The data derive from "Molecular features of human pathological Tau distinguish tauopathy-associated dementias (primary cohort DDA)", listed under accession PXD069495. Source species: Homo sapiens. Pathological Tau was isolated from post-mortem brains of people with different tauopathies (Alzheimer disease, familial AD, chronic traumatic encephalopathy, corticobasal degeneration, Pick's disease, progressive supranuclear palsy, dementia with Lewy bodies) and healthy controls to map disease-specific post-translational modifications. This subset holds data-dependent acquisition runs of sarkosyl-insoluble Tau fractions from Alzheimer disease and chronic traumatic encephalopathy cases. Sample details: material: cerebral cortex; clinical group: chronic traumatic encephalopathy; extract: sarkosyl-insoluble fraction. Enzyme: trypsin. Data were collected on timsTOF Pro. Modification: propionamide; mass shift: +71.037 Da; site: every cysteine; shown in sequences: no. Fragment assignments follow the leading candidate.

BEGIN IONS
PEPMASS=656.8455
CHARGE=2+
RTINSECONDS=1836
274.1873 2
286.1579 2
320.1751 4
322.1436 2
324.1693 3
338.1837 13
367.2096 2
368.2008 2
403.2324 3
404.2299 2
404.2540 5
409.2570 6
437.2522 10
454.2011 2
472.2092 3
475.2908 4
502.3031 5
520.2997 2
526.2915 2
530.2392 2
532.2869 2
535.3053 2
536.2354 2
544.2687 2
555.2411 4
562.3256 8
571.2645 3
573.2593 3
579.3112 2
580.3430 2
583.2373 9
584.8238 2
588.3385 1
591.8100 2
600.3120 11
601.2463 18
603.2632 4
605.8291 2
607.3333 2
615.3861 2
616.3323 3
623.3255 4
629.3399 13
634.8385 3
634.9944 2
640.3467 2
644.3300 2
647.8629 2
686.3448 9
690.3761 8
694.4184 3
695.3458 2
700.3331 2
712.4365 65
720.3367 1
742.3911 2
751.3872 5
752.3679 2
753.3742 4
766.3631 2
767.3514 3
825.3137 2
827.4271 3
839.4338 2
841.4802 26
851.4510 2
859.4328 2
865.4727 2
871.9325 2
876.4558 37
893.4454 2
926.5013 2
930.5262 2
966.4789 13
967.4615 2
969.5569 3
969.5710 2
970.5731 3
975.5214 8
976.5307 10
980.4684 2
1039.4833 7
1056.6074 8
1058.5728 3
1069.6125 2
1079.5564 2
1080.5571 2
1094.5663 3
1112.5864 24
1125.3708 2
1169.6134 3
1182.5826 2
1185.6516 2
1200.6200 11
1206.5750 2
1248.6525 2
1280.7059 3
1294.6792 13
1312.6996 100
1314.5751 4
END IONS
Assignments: y(4) 404.2540, y(5) 475.2908, y(6) 562.3256, y(7) 690.3761, y(8) 876.4558, y(9) 975.5214, y(10) 1112.5864, y(11)++ 600.3120, b(3) 338.1837, b(4) 437.2522, b(5) 623.3255, b(6) 751.3872, b(9) 966.4789, b(10) 1079.5564, y(8)-NH3 859.4328, y(10)-H2O 1094.5663, y(11)-NH3 1182.5826, y(11)-NH3++ 591.8100, b(3)-H2O 320.1751, a(4) 409.2570, p 1312.6996, int. SHV 324.1693, b(10) 13C 1080.5571
Call: ISHVWQSAGISK
Certainty: fairly confident
Chemical formula: C59H93N17O17
Calculated mass: 1311.6935 Da
Mass error: -13.0 ppm
Intensity explained: 45%
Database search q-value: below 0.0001
Protein match: Tyrosine-protein kinase Mer (MERTK, Q12866)
Location: 422-433
Order not fixed by the main ion series: S11-K12